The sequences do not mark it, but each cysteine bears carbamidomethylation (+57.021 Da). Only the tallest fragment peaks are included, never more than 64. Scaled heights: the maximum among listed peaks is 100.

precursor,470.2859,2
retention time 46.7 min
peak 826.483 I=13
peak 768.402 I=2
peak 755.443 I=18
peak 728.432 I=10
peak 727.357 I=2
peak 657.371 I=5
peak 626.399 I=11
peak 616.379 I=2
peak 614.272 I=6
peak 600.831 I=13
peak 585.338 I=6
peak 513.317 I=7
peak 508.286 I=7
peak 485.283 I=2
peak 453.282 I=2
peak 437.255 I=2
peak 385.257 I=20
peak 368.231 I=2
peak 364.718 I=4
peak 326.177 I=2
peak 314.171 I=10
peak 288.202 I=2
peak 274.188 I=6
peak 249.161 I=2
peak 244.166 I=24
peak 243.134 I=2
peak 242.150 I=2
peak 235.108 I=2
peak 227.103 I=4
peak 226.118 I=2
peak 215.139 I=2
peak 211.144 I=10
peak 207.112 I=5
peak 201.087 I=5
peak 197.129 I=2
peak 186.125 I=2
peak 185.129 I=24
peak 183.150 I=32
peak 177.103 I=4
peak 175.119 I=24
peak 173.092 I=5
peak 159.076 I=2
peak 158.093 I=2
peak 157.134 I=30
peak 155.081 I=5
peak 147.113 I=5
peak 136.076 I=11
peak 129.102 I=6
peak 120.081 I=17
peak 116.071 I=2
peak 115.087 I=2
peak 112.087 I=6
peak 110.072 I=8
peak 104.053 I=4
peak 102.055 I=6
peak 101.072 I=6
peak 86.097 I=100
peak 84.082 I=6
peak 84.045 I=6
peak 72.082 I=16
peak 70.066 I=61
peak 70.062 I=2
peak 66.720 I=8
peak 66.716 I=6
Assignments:
ion	m/z
y1 +R	175.119
y2 +L	288.202
y3 +P	385.257
y4 +Q	513.317
y5 +L	626.399
y6 +E	755.443
y7 +A	826.483
b2 +LA	185.129
b3 +E	314.171
y1-17	158.093
y3-17	368.231
a2	157.134
AE-28 internal	173.092
PL-28 internal	183.150
AE internal	201.087
PL internal	211.144
EL-28 internal	215.139
QP internal	226.118
LQ internal	242.150
EL internal	243.134
immonium P	70.066
immonium E-18	84.045
immonium L/I	86.097
immonium Q	101.072
immonium E	102.055
immonium R-17	112.087
First choice: LAELQPLR
How sure: 99%
Calculated monoisotopic mass: 938.5549 Da; Bonds covered: 7 of 7; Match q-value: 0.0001; Protein: BolA family protein (Pden_1875, A1B376); Residues: 10-17; Protein's organism: Paracoccus denitrificans

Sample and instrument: Sample source (organism): Paracoccus denitrificans PD1222. Experimental condition: strain: PD1222; material: cells; time: mid-exponential phase; extract: SDS lysate, tryptic peptides (SP3). Enzymatic digestion was performed using trypsin. Instrument used: Q Exactive.